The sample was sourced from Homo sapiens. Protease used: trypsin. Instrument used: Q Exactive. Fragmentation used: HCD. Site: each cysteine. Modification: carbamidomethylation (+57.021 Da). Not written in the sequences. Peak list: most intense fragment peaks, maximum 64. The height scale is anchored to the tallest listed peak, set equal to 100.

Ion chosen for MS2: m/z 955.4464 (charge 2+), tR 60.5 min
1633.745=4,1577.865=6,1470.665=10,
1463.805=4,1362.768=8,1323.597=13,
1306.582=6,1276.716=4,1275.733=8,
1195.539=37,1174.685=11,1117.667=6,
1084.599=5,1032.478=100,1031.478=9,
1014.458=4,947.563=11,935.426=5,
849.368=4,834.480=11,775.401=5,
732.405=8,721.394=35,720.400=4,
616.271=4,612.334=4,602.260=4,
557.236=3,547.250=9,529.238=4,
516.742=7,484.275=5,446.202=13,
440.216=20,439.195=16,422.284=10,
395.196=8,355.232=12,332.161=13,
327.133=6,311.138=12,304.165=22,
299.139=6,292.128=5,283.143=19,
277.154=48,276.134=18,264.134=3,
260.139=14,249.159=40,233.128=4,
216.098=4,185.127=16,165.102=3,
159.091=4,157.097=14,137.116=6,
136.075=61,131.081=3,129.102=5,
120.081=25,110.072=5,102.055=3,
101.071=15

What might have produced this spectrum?
* LYYFQYPCYQEGLR[+10.0083] (confidence 99%)

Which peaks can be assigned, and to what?
y1	185.127
y3	355.232
y4	484.275
y5	612.334
y6	775.401
y7	935.426
y8	1032.478
y8^2+	516.742
y9	1195.539
y10	1323.597
y11	1470.665
y12	1633.745
b2	277.154
b3	440.216
y8-H2O	1014.458
y10-NH3	1306.582
a2	249.159
internal-QY-CO	264.134
internal-FQ	276.134
internal-YF-CO	283.143
internal-QY	292.128
internal-YY-CO	299.139
internal-YF	311.138
internal-YY	327.133
internal-YFQ	439.195
internal-YYFQ	602.260
Q immonium	101.071
E immonium	102.055
F immonium	120.081
Y immonium	136.075

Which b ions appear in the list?
b2 and b3.

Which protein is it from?
DNA dC->dU-editing enzyme APOBEC-3C (APOBEC3C, Q9NRW3), residues 123 to 136.

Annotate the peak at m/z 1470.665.
The annotation at m/z 1470.665 is y11, which stands for the last 11 residues (FQYPCYQEGLR), charge 1+.